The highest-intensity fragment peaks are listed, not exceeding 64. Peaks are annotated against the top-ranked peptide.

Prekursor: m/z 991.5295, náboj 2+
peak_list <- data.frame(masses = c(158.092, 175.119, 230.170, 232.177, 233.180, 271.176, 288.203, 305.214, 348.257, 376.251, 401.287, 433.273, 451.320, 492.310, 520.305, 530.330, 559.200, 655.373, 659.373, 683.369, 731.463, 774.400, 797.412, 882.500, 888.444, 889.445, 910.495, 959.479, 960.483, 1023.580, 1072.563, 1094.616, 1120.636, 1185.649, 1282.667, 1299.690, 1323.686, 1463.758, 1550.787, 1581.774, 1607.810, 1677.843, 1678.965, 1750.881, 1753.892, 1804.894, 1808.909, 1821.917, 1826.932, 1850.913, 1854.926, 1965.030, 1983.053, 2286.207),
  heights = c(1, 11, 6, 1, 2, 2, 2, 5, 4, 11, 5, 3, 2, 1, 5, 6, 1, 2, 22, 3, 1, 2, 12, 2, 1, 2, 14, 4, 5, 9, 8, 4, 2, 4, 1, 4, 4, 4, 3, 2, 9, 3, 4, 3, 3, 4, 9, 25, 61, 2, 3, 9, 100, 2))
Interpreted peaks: 175.12 is y1+, 288.20 is y2+, 401.29 is y3+, 530.33 is y4+, 659.37 is y5+, 774.40 is y6+, 888.44 is y7+, 959.48 is y8+, 1072.56 is y9+, 1185.65 is y10+, 1299.69 is y11+, 376.25 is b1+, 433.27 is b2+, 520.31 is b3+, 683.37 is b4+, 797.41 is b5+, 910.50 is b6+, 1023.58 is b7+, 1094.62 is b8+, 1323.69 is b10+, 1581.77 is b12+, 158.09 is y1-NH3+, 271.18 is y2-NH3+, 1282.67 is y11-NH3+, 1677.84 is b13-NH3+, 348.26 is a1+, 492.31 is a3+, 655.37 is a4+, 882.50 is a6+, 305.21 is intact tag
Sequence: (tmtpro)-AGSYNIIANDEEILR 0.99
Modifications: a TMTpro tag on the N-terminus; Molecular formula: C80[13C]7H141N21[15N]2O29; Calculated monoisotopic mass: 1981.0441 Da; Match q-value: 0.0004; Protein match: Nidogen-1 (NID1, A0A9F2R418); Precursor neutral mass: 1981.044 Da; Order not fixed by the main ion series: none

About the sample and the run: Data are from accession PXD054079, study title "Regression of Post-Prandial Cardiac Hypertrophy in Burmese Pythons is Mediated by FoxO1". The sample was sourced from Python bivittatus. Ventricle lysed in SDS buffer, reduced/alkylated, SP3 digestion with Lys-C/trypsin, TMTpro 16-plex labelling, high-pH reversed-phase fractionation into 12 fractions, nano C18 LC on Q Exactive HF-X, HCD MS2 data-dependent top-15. Conditions of this sample: material: heart ventricle tissue; mixed: pooled feeding timepoints (TMT multiplex). Cleaved with trypsin. Mass spectrometer: Q Exactive HF-X. Note that fragments of known charge are reported as if singly charged.